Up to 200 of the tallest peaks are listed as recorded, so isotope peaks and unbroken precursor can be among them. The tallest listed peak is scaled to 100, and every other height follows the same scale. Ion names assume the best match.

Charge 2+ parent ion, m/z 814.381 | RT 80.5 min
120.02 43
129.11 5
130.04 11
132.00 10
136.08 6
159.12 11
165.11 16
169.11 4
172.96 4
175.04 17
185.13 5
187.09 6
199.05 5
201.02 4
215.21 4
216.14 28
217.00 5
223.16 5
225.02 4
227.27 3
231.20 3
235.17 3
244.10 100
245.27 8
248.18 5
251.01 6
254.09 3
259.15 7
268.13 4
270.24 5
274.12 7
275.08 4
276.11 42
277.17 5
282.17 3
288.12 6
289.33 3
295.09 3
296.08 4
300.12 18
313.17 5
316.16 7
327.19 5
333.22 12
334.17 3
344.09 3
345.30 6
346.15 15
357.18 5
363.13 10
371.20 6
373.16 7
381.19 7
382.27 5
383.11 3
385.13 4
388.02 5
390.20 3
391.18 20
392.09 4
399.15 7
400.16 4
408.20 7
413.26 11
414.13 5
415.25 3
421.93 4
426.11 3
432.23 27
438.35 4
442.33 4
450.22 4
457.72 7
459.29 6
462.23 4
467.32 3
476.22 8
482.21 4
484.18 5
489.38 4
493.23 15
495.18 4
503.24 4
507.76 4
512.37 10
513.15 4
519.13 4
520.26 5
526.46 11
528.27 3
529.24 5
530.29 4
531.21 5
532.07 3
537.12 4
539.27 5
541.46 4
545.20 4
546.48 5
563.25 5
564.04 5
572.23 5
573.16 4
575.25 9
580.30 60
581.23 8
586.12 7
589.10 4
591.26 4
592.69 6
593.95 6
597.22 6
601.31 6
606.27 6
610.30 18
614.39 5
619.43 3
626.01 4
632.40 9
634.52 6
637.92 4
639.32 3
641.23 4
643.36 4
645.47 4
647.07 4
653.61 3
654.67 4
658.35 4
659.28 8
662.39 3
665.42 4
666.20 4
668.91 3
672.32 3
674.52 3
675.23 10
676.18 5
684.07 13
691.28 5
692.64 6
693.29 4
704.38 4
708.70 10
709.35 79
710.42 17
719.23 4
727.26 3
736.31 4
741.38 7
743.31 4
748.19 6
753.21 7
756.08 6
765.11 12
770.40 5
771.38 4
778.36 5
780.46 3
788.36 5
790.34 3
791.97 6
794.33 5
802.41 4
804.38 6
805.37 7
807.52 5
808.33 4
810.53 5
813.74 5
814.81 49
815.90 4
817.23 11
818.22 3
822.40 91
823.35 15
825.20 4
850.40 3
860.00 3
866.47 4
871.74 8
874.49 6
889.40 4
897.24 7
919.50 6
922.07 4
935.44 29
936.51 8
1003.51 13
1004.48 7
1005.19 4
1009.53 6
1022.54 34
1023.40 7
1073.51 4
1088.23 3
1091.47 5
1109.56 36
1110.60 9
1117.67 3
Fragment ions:
- 175.04: y1 +R
- 276.11: y2 +T
- 333.22: y3 +G
- 493.23: y4 +C(cam)
- 580.30: y5 +S
- 709.35: y6 +E
- 822.40: y7 +L
- 935.44: y8 +L
- 1022.54: y9 +S
- 1109.56: y10 +S
- 244.10: b2 +GW
- 391.18: b3 +F
- 606.27: b5 +QS
- 693.29: b6 +S
- 919.50: b8 +LL
- 476.22: y4-NH3
- 804.38: y7-H2O
- 610.30: y11-H2O 2+
- 373.16: b3-H2O
- 675.23: b6-H2O
- 788.36: b7-H2O
- 216.14: a2
- 363.13: a3
- 120.02: imm F
- 159.12: imm W
- 392.09: b3 iso1
- 581.23: y5 iso1
- 676.18: b6-H2O iso1
- 710.42: y6 iso1
- 823.35: y7 iso1
- 936.51: y8 iso1
- 1023.40: y9 iso1
- 1110.60: y10 iso1
Candidates, best first:
- GWFQSSLLESC(cam)GTR, firm
Theoretical neutral mass: 1626.7460 Da; Protein match: Isoleucine--tRNA ligase (ileS, A0A7Y7QXP1); Residues: 610-623; Measured neutral mass: 1626.747 Da; Stretches of unproven order: G1-W2

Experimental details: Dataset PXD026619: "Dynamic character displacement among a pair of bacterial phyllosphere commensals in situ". The study covers Rhizobium sp. Leaf68 and Sphingomonas sp. Leaf257. The digesting enzyme was trypsin. Tandem mass spectra were obtained on Orbitrap Fusion by means of HCD fragmentation. Fragments were measured at unit resolution, so match them within 0.5 m/z.